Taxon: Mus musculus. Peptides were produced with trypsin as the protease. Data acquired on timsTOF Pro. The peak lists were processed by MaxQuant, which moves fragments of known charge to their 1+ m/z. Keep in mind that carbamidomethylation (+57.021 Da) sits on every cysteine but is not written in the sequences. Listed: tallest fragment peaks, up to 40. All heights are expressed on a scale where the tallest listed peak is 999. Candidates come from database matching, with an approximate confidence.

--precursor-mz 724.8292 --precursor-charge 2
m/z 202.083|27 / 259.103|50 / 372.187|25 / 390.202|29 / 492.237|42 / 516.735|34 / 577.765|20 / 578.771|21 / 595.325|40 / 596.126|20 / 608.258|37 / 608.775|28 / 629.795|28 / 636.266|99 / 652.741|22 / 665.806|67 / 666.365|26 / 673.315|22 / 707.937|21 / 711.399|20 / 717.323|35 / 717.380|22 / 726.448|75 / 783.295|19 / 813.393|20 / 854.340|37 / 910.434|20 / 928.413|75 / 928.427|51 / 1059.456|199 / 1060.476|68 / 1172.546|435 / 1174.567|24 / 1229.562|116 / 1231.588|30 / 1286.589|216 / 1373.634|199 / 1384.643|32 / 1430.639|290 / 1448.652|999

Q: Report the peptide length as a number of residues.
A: It has 15 residues.

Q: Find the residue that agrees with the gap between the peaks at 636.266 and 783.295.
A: It works out to 147.029, which fits methionine (M) with oxidation (residue mass 147.035).

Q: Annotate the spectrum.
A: y5 (390.202), y7 (636.266), y8 (783.295), y9 (854.340), b6 (595.325), b7 (666.365), b8 (813.393), b9 (928.413), b10 (1059.456), b11 (1172.546), b12 (1229.562), b13 (1286.589), b14 (1373.634), y3-H2O (202.083), y4-H2O (259.103), y5-H2O (372.187), b11-H2O++ (577.765), p (1448.652)

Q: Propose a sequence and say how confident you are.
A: TAIHTAAM(+15.99)DMLGGSG
Estimated probability: 0.99
Also possible: none close

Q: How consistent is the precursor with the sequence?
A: Computed m/z 724.8291, giving +0.2 ppm error.